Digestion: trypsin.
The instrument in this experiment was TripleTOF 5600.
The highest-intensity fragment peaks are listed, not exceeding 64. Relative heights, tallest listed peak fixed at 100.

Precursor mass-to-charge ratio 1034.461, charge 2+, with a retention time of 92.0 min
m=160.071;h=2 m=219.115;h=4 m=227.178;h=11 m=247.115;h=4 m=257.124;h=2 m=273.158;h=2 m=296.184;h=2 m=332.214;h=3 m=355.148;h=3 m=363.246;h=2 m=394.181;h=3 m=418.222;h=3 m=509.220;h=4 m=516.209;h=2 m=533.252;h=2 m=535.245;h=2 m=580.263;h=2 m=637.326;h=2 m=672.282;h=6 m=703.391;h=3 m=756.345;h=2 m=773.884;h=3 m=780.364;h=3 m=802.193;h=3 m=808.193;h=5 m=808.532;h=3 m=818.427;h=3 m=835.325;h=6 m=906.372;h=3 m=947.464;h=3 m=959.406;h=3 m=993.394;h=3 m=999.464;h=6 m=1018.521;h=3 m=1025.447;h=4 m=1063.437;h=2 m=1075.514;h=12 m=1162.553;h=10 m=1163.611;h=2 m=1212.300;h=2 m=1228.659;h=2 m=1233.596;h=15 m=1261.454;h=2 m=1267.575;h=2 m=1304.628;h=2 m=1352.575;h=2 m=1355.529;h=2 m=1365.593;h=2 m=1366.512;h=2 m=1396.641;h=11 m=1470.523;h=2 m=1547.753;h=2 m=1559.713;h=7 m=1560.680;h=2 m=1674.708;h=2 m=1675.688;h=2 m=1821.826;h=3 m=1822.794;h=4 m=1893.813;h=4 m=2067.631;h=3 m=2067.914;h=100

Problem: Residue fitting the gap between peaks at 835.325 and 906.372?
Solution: The interval measures 71.047 and matches alanine (A), residue mass 71.037.

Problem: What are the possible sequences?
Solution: M[Oxidation]VFDYYASGAEDQWTLR
Posterior probability: 99%

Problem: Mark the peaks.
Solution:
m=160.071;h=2 [unknown] m=219.115;h=4 [a2] m=227.178;h=11 [unknown] m=247.115;h=4 [b2] m=257.124;h=2 [unknown] m=273.158;h=2 [unknown] m=296.184;h=2 [unknown] m=332.214;h=3 [unknown] m=355.148;h=3 [unknown] m=363.246;h=2 [unknown] m=394.181;h=3 [b3] m=418.222;h=3 [unknown] m=509.220;h=4 [unknown] m=516.209;h=2 [unknown] m=533.252;h=2 [unknown] m=535.245;h=2 [unknown] m=580.263;h=2 [unknown] m=637.326;h=2 [unknown] m=672.282;h=6 [b5] m=703.391;h=3 [y5] m=756.345;h=2 [unknown] m=773.884;h=3 [unknown] m=780.364;h=3 [y13++] m=802.193;h=3 [unknown] m=808.193;h=5 [unknown] m=808.532;h=3 [unknown] m=818.427;h=3 [y6] m=835.325;h=6 [b6] m=906.372;h=3 [b7] m=947.464;h=3 [y7] m=959.406;h=3 [unknown] m=993.394;h=3 [b8] m=999.464;h=6 [unknown] m=1018.521;h=3 [unknown] m=1025.447;h=4 [precursor-H2O++] m=1063.437;h=2 [unknown] m=1075.514;h=12 [y9] m=1162.553;h=10 [y10] m=1163.611;h=2 [unknown] m=1212.300;h=2 [unknown] m=1228.659;h=2 [unknown] m=1233.596;h=15 [y11] m=1261.454;h=2 [unknown] m=1267.575;h=2 [unknown] m=1304.628;h=2 [unknown] m=1352.575;h=2 [unknown] m=1355.529;h=2 [unknown] m=1365.593;h=2 [unknown] m=1366.512;h=2 [unknown] m=1396.641;h=11 [y12] m=1470.523;h=2 [unknown] m=1547.753;h=2 [unknown] m=1559.713;h=7 [y13] m=1560.680;h=2 [unknown] m=1674.708;h=2 [y14] m=1675.688;h=2 [unknown] m=1821.826;h=3 [y15] m=1822.794;h=4 [unknown] m=1893.813;h=4 [b16] m=2067.631;h=3 [unknown] m=2067.914;h=100 [precursor]

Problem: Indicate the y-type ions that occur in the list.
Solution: y5, y6, y7, y9, y10, y11, y12, y13, y14 and y15.